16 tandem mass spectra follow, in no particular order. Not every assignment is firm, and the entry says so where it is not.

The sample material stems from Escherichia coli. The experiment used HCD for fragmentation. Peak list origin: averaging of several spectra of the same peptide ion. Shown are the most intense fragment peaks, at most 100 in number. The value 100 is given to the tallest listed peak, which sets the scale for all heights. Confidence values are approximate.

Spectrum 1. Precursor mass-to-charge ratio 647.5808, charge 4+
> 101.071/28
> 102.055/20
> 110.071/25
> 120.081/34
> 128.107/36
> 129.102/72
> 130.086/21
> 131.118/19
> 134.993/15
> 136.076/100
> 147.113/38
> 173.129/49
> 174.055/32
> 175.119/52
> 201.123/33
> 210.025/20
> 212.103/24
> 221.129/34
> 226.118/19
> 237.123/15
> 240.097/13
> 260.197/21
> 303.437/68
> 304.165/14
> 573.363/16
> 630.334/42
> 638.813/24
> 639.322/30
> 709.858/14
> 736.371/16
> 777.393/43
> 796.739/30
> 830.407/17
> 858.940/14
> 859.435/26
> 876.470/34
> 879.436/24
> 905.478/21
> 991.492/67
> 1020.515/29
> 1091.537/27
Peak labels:
mz,ion
136.076,Y immonium
175.119,y1
173.129,a2
777.393,y6
630.334,y5
120.081,F immonium
201.123,b2
1020.515,y8
101.071,Q immonium
1091.537,y9
859.435,y15^2+ M+1
110.071,H immonium
905.478,y7
102.055,E immonium
858.940,y15^2+
709.858,y12^2+
Candidates:
* VTYQEHLNALAQQADKFAQQQR | probable

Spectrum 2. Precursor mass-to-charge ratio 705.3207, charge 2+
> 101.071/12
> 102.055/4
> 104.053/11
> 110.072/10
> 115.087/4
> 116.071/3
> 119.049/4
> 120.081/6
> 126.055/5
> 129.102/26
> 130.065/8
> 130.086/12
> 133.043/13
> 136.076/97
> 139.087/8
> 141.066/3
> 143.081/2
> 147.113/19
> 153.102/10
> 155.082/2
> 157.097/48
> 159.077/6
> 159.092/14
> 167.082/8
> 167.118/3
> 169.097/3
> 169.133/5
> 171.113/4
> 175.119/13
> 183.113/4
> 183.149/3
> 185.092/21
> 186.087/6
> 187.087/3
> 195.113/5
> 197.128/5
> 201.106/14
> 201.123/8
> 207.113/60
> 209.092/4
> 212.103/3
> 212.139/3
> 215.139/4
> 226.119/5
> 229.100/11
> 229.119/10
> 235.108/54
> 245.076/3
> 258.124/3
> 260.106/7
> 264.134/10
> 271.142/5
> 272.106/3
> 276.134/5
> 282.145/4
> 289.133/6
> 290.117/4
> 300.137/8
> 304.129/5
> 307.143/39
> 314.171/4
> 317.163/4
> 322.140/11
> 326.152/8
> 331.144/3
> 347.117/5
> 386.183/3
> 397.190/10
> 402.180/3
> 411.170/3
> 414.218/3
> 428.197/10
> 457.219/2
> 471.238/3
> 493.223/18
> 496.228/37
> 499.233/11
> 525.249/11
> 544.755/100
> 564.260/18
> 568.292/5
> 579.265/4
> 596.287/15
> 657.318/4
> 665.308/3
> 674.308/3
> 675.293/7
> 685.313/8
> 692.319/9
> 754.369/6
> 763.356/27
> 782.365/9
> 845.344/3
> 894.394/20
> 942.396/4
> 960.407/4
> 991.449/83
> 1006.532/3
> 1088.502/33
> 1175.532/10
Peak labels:
mz,ion
544.755,y9^2+
136.076,Y immonium
991.449,y8
207.113,a2
235.108,b2
157.097,int SP-CO
307.143,y2
496.228,y8^2+
1088.502,y9
763.356,y6
129.102,y1-H2O
185.092,int SP
894.394,y7
147.113,y1
493.223,y3
564.260,y4
596.287,int PPMAQA
159.092,W immonium
201.106,int PM-CO
133.043,C(cam) immonium
130.086,y1-NH3
101.071,Q immonium
229.100,int PM
499.233,int PMAQA
104.053,M immonium
525.249,int PPMAQ
322.140,b3
264.134,int SPP-H2O
397.190,int PPMA
1175.532,y10
428.197,int PMAQ
692.319,y5
300.137,int PMA
326.152,int PPM
167.082,int SP-H2O
685.313,int PMAQAW
675.293,y5-NH3
159.077,int AS
289.133,y2-H2O
304.129,b3-H2O
271.142,int AQA
195.113,int PP
347.117,int WC[Carbamidomethyl]
282.145,int SPP
579.265,y10-H2O^2+
290.117,y2-NH3
258.124,int AW
331.144,int MAQ
402.180,int MAQA
386.183,int QAW
167.118,int PP-CO
141.066,int AS-H2O
457.219,int AQAW
Candidates:
* YASPPMAQAWC[Carbamidomethyl]K | confident

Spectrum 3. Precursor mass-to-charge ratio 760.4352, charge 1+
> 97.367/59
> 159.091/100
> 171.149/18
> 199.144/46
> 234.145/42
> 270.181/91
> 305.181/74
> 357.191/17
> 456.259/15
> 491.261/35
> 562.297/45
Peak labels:
mz,ion
159.091,W immonium
270.181,b3
305.181,y3
199.144,b2
562.297,y5
234.145,y2
491.261,y4
171.149,a2
357.191,int VAW
456.259,b4
Candidates:
* VVAWASK | confident
Protein's organism: Escherichia coli

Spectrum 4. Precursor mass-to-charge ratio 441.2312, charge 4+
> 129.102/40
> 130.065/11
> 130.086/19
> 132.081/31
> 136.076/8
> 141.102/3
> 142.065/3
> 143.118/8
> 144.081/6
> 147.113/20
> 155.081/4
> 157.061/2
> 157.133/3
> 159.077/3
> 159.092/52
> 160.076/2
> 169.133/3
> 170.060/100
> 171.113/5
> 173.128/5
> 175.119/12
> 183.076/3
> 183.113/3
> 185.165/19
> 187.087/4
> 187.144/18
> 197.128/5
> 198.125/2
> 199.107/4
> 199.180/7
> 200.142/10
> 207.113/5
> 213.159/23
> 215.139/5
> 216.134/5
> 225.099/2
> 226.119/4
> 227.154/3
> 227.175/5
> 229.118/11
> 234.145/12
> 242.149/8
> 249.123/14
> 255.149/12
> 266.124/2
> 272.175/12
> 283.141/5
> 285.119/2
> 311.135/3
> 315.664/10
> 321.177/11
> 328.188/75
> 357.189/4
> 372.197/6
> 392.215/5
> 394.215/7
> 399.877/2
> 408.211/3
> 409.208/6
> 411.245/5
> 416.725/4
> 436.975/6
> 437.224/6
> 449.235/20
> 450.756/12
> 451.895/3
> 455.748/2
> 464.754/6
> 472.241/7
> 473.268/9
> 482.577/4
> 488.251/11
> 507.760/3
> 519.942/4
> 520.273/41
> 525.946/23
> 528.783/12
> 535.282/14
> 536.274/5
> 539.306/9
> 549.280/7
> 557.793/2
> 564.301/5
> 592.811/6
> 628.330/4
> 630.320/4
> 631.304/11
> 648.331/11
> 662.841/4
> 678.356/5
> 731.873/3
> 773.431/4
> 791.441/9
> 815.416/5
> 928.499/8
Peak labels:
mz,ion
159.092,W immonium
520.273,y6
129.102,y1-H2O
525.946,y15^3+
449.235,y5
147.113,y1
130.086,y1-NH3
234.145,y2
272.175,a2
488.251,y14^3+
321.177,y3
648.331,y7
631.304,y7-NH3
315.664,y7-H2O^2+
549.280,b9-NH3^2+
437.224,prec-NH3^4+ M+1
372.197,b9^3+
436.975,prec-NH3^4+
392.215,y4
216.134,y2-H2O
630.320,y7-H2O
731.873,y14^2+
557.793,b9^2+
Candidates:
* WLSLRSFSHQAGASSK | confident
Protein's organism: Escherichia coli

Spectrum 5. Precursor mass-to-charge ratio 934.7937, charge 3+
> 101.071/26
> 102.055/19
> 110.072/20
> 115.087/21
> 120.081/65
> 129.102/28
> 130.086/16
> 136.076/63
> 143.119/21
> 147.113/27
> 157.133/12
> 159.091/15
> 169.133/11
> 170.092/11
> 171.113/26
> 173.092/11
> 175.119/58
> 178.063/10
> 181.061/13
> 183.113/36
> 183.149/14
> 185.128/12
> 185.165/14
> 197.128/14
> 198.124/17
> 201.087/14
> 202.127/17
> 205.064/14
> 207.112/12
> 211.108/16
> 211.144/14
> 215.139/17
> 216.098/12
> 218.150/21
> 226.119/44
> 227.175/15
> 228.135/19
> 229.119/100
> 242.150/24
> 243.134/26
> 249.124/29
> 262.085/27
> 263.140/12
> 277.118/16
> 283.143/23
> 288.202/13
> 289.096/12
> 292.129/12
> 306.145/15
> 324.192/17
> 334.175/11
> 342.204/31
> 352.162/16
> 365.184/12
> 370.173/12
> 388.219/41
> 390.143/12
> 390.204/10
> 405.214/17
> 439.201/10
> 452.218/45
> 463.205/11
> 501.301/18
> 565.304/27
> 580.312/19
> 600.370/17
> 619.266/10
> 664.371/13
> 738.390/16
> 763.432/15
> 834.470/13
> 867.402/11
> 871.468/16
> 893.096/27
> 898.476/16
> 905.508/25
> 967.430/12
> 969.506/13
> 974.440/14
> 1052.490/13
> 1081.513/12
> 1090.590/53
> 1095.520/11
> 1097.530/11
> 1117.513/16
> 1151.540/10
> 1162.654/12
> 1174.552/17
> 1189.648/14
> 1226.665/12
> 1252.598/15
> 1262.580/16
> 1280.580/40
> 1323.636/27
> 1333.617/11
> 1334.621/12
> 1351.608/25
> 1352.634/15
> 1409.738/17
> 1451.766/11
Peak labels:
mz,ion
229.119,b2
136.076,Y immonium
452.218,y4
388.219,y4-CH4SO
1280.580,b11
342.204,b3
129.102,y1-H2O
147.113,y1
565.304,y5
1323.636,a12
101.071,Q immonium
905.508,y9-CH4SO
1351.608,b12
283.143,int PQG
218.150,y2
102.055,a1
501.301,y5-CH4SO
600.370,y6-CH4SO
324.192,b3-H2O
405.214,y7-H2O^2+
211.108,b2-H2O
130.086,y1-NH3
1262.580,b11-H2O
898.476,y8
306.145,int AAY
1352.634,b12 M+1
763.432,y7-CH4SO
1252.598,a11
969.506,y9
664.371,y6
834.470,y8-CH4SO
365.184,y3
1162.654,y12-CH4SO
390.143,int TC[Carbamidomethyl]Q
1334.621,b12-NH3
1226.665,y12
370.173,int PQGS
334.175,int AYV
1333.617,b12-H2O
1451.766,y14
Candidates:
* EVLDTC[Carbamidomethyl]QVIAEAPQGSIAAYVISM[Oxidation]AK with a sodium ion in place of a proton (+21.982 Da) (unlocalised) | confident
Protein's organism: Escherichia coli

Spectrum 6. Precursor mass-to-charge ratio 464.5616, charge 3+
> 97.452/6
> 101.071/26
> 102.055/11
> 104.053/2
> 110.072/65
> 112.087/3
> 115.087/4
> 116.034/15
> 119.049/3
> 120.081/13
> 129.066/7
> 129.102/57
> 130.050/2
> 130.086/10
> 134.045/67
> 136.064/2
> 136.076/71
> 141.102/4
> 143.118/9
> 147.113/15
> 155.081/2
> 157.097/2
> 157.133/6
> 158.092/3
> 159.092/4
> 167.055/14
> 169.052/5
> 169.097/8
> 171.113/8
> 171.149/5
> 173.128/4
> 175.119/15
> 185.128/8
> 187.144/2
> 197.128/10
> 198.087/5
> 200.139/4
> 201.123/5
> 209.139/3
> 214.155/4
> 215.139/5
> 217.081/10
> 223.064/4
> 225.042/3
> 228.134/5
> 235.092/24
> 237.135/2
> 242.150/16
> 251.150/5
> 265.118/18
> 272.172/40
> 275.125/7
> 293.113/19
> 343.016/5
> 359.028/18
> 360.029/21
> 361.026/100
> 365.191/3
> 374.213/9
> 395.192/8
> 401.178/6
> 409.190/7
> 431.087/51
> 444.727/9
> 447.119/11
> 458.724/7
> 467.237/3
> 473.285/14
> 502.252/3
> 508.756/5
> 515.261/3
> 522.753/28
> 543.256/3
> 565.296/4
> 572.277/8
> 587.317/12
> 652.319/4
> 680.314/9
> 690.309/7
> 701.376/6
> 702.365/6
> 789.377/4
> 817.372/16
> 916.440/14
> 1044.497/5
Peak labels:
mz,ion
136.076,Y immonium
134.045,y1
110.072,H immonium
522.753,b8^2+
101.071,Q immonium
235.092,y2
293.113,b2
265.118,a2
817.372,b6
116.034,y1-H2O
916.440,b7
102.055,E immonium
217.081,y2-H2O
680.314,b5
458.724,b7^2+
409.190,b6^2+
1044.497,b8
652.319,a5
789.377,a6
502.252,int HHVQ
543.256,b4
365.191,int HVQ
515.261,a4
Candidates:
* YELHHHVQITD | confident
Protein's organism: Escherichia coli

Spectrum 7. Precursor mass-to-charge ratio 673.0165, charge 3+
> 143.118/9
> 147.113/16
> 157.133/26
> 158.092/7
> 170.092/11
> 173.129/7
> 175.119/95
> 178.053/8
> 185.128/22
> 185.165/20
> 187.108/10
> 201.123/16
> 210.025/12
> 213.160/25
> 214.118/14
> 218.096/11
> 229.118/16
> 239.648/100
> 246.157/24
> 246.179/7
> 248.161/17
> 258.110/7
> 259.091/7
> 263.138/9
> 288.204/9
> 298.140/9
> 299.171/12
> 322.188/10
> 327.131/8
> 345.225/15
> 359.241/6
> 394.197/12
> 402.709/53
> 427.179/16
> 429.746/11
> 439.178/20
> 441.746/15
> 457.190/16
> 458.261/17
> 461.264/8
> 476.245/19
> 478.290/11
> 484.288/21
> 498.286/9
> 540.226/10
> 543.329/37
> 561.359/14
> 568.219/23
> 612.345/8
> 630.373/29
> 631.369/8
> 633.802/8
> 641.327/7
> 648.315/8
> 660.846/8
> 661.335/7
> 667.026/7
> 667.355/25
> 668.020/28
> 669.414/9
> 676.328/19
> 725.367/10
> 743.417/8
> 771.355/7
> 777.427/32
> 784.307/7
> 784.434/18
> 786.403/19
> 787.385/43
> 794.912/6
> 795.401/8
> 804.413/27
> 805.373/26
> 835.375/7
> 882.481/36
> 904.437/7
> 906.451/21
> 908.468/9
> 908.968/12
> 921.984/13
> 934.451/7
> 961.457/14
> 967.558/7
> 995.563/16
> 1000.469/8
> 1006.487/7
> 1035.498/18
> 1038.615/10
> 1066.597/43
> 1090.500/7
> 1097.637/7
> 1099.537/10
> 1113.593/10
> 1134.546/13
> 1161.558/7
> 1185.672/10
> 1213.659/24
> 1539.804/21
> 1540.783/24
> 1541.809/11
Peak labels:
mz,ion
175.119,y1
805.373,y7
667.355,prec-NH3^3+
1540.783,b14-NH3
246.157,y2
1539.804,b14-H2O
676.328,y6
345.225,y3
961.457,y9
921.984,b17^2+
1541.809,b14-NH3 M+1
1113.593,b10
743.417,b6
667.026,prec-H2O^3+
904.437,y8
158.092,y1-NH3
1090.500,y10
258.110,int AEG
1161.558,y11
Candidates:
* YNRIPVIAEGVESEDVAR | confident
Protein's organism: Escherichia coli

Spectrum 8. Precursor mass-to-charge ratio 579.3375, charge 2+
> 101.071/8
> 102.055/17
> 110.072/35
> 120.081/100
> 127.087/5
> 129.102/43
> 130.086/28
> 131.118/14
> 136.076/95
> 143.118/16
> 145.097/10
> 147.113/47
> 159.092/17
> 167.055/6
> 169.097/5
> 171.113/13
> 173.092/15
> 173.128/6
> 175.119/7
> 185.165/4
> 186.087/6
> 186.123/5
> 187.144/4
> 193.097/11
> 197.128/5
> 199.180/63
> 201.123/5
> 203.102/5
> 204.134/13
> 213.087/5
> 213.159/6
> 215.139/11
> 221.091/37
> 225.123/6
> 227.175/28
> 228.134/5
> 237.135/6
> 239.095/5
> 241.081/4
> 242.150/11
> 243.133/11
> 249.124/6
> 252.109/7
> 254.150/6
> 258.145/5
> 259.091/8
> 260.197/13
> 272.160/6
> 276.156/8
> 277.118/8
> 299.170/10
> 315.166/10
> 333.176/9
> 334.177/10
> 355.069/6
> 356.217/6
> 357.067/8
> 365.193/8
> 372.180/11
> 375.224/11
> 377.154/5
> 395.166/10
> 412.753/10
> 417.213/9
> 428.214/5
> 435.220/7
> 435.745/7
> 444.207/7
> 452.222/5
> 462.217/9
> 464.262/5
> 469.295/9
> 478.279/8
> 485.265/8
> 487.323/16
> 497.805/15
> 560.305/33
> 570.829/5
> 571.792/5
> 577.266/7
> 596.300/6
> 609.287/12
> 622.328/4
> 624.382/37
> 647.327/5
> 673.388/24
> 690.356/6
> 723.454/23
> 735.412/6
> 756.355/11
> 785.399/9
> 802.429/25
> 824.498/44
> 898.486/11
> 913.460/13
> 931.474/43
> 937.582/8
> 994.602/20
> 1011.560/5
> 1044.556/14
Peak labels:
mz,ion
136.076,Y immonium
147.113,y1
824.498,y7
129.102,y1-H2O
624.382,y5
221.091,b2
110.072,H immonium
130.086,y1-NH3
723.454,y6
994.602,y9
487.323,y4
497.805,y9^2+
260.197,y2
898.486,b8
193.097,a2
412.753,y7^2+
334.177,b3
785.399,b7
469.295,y8^2+
417.213,b4-H2O
937.582,y8
365.193,int HNL
478.279,int HNLL
435.220,b4
272.160,int GLT
254.150,int GLT-H2O
452.222,int TVHN
464.262,int VHNL
570.829,prec-NH3^2+
1011.560,b9
Candidates:
* YGLTVHNLLK | confident
Protein's organism: Escherichia coli

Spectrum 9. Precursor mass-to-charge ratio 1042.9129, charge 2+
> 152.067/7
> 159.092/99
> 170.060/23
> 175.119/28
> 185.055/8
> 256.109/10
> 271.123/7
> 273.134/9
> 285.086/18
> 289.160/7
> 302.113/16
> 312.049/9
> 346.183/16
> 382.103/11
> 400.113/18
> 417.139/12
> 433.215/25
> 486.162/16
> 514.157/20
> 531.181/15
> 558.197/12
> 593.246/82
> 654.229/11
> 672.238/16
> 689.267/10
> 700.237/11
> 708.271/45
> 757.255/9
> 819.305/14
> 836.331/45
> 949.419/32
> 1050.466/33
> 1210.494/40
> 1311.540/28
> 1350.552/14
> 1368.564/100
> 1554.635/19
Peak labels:
mz,ion
1368.564,y12
159.092,W immonium
593.246,y5
836.331,y7
708.271,y6
1210.494,y10
1050.466,y9
949.419,y8
175.119,y1
1311.540,y11
433.215,y4
514.157,b4-NH3
1554.635,y13
302.113,b2
346.183,y3
531.181,b4
819.305,y7-NH3
1350.552,y12-H2O
417.139,b3
700.237,b5-NH3
757.255,b6-NH3
289.160,y2
Candidates:
* WDDNWGTC[Carbamidomethyl]TLQDC[Carbamidomethyl]SGNR | confident
Protein's organism: Escherichia coli

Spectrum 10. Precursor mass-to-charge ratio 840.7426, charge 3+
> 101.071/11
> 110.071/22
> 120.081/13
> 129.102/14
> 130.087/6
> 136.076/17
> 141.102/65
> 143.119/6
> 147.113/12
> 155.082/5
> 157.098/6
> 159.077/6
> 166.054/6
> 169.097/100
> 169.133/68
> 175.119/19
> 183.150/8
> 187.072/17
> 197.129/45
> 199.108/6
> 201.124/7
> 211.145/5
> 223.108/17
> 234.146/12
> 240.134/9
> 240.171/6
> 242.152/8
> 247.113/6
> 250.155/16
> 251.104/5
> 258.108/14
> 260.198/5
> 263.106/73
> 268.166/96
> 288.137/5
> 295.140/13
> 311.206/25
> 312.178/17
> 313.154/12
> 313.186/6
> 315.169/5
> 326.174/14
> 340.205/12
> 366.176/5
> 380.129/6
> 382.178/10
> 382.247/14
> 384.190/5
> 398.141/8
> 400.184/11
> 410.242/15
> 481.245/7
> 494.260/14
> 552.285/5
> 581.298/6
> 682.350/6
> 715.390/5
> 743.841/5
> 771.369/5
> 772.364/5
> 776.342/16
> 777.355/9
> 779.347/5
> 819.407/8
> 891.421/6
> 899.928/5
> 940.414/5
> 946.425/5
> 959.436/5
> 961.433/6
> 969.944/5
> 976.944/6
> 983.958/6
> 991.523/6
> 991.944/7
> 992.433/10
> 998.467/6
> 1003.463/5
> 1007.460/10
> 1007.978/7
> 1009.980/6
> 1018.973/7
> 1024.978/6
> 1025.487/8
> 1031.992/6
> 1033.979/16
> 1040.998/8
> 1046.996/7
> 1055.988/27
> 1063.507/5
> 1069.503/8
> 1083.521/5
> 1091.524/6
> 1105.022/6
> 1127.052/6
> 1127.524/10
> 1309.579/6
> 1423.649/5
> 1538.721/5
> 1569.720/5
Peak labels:
mz,ion
169.097,b2
268.166,b3
141.102,a2
1055.988,y20^2+
110.071,H immonium
136.076,Y immonium
250.155,b3-H2O
410.242,b5
129.102,y1-H2O
382.247,a5
494.260,y4
295.140,int PSQ-H2O
147.113,y1
313.154,int PSQ
234.146,y2
400.184,int PSQS
101.071,Q immonium
1007.460,y19^2+
240.134,int AAP
242.152,int VAA
819.407,y7
1007.978,y19^2+ M+1
1046.996,y20-H2O^2+
1127.052,y22^2+
998.467,y19-H2O^2+
130.087,y1-NH3
199.108,y3^2+
682.350,y6
891.421,y17-NH3^2+
581.298,y5
1091.524,y21^2+
240.171,a3
384.190,int APSQ
899.928,y17^2+
1423.649,y13-NH3
315.169,int QSV
771.369,y14^2+
Candidates:
* APVAAPSQSVATGAVNEIHTSPYSK with a potassium ion in place of a proton (+37.956 Da); the site is not settled | confident
Protein's organism: Escherichia coli

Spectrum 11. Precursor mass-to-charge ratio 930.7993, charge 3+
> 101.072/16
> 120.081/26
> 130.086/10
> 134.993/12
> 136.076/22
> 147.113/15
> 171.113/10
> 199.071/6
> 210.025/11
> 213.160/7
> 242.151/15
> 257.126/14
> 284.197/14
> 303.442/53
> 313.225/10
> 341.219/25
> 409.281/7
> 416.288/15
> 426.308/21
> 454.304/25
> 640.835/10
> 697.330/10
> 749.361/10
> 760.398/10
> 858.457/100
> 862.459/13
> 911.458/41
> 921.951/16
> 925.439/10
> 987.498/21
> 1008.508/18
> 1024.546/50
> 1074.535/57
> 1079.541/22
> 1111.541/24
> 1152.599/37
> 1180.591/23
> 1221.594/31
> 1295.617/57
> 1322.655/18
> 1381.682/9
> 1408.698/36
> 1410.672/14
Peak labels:
mz,ion
858.457,y8
1074.535,y10
1024.546,b8
911.458,b7
1152.599,b9
1221.594,y11
120.081,F immonium
136.076,Y immonium
987.498,y9
1322.655,y12
101.072,Q immonium
242.151,int LQ
147.113,y1
416.288,y4
257.126,int QQ
130.086,y1-NH3
171.113,int GL
640.835,b10^2+
697.330,b5
213.160,int LV
Candidates:
* YREFTTLLQQTSTFSEPETDGLVK | confident

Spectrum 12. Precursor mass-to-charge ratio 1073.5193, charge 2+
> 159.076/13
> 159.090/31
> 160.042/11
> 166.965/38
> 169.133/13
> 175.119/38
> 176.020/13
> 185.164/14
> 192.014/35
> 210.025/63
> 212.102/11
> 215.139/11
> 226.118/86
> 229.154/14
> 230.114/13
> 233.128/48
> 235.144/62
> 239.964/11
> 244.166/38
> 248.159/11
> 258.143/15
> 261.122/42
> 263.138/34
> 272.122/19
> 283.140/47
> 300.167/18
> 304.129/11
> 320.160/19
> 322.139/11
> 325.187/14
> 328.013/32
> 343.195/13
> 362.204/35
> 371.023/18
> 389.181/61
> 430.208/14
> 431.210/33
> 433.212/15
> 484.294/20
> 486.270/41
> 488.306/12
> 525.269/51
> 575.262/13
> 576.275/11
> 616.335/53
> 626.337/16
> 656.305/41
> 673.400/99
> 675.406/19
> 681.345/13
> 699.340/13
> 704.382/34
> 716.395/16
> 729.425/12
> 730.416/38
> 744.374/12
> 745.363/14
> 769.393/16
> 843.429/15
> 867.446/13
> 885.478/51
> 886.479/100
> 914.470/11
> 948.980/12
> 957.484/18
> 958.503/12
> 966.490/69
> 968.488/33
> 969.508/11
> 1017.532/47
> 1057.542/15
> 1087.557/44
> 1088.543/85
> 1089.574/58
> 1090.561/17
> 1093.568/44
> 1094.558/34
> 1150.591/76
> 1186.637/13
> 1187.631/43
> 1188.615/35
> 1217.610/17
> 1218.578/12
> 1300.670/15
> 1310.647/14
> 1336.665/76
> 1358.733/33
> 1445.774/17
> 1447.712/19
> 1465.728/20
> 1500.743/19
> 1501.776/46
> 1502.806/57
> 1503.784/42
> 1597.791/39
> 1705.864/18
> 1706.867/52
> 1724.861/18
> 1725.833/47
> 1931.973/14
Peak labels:
mz,ion
1150.591,y10
1336.665,y11
235.144,a2
525.269,y4
1725.833,y14
1093.568,y9
656.305,y5
362.204,y3
263.138,b2
1094.558,y9 M+1
159.090,W immonium
1465.728,y12
320.160,b3
1447.712,y12-H2O
769.393,y6
248.159,y2
Candidates:
* VYGTPYQ[Deamidated]WGPNLLMYNTK | confident
Protein's organism: Escherichia coli

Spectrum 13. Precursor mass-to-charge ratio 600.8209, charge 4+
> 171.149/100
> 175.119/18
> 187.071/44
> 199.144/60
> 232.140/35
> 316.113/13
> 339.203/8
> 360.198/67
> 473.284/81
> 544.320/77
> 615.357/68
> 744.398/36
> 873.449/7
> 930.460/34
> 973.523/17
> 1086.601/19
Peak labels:
mz,ion
171.149,a2
473.284,y4
544.320,y5
615.357,y6
360.198,y3
199.144,b2
187.071,int GE
744.398,y7
232.140,y2
930.460,y9
1086.601,b10
175.119,y1
973.523,b9
316.113,int GEE
873.449,y8
Candidates:
* VVIN[Deamidated]KDTTTIIDGVGEEAAIQGR | confident
Protein's organism: Escherichia coli

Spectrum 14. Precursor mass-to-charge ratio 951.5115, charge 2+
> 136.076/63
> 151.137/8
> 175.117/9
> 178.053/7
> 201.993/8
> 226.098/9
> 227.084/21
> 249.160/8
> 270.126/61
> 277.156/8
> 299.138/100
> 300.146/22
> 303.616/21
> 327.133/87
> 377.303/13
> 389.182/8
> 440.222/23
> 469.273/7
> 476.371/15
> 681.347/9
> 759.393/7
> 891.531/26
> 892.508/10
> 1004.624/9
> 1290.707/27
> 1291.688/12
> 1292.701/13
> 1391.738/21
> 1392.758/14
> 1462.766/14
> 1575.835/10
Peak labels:
mz,ion
299.138,a2
327.133,b2
136.076,Y immonium
1290.707,y13
891.531,y8
440.222,b3
300.146,a2 M+1
1391.738,y14
476.371,y4
1392.758,y14 M+1
1462.766,y15
377.303,y3
1575.835,y16
1004.624,y9
249.160,int YL-CO
277.156,int YL
151.137,y1
Candidates:
* YYLATGGGDISQAEVLLK[Label:2H(4)] | confident
Protein's organism: Escherichia coli

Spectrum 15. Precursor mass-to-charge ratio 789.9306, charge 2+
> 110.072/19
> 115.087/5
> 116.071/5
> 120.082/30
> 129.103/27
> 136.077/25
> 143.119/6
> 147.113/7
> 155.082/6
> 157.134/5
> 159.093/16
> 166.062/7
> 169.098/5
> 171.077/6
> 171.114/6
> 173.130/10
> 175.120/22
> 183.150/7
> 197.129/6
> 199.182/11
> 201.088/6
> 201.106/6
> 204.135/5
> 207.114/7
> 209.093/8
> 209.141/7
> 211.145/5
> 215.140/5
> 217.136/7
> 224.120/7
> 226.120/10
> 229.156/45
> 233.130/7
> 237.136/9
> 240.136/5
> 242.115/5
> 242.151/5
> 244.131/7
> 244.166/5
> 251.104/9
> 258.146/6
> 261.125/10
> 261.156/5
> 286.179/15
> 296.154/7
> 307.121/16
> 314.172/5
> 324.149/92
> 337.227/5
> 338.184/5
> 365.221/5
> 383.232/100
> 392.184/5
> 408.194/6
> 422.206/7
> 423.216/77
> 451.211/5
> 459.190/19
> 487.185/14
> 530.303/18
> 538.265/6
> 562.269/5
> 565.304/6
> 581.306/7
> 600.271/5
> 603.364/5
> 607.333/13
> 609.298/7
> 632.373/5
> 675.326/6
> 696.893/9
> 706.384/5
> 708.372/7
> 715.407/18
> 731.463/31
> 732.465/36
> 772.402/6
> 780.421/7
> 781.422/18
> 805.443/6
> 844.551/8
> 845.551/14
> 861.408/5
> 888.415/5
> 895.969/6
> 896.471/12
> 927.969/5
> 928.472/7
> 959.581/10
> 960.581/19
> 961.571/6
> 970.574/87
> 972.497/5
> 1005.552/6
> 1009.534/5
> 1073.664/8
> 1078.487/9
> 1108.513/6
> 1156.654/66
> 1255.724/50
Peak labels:
mz,ion
324.149,b2
970.574,y9
423.216,b3
1156.654,y10
1255.724,y11
175.120,y1
110.072,H immonium
781.422,prec-NH3^2+
159.093,W immonium
696.893,y12^2+
609.298,b4
581.306,a4
296.154,a2
258.146,int LSG
565.304,b9-H2O^2+
240.136,int LSG-H2O
632.373,y6
Candidates:
* WHVWPQLSILSGR | confident
Protein's organism: Escherichia coli

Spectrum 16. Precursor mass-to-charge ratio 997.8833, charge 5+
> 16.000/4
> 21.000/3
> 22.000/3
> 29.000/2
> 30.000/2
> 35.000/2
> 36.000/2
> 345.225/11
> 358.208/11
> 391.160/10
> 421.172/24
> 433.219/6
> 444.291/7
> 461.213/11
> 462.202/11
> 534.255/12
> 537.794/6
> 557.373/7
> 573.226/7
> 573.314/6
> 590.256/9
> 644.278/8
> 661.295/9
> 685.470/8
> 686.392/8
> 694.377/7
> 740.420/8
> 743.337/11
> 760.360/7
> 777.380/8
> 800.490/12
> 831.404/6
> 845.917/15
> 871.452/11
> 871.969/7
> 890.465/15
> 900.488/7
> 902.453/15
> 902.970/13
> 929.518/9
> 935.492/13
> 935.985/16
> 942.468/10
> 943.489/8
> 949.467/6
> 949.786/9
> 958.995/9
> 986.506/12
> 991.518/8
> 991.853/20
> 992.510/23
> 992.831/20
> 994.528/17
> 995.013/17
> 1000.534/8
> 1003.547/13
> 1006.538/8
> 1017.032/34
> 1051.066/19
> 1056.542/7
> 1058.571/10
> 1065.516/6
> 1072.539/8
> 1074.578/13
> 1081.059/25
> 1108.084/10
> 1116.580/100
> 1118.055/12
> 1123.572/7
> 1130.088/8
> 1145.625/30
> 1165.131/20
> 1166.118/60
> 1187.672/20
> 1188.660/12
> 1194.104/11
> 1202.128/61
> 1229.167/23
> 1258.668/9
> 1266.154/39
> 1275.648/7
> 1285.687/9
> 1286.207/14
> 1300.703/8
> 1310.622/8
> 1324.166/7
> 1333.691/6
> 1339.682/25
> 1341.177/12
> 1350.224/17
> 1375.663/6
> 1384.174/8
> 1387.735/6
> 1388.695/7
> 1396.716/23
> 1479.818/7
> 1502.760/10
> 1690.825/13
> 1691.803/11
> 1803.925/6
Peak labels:
mz,ion
345.225,y3
686.392,y6
Candidates:
* YHDADVTAFGYEYGQLPGC[Carbamidomethyl]PAGFKADDKLIAAAEAC[Carbamidomethyl]IAELNLNAVR | possible
* QFDALLQEQSAQRVGEMLLIDASENPEPETESNPWVEQWGTLLS | unlikely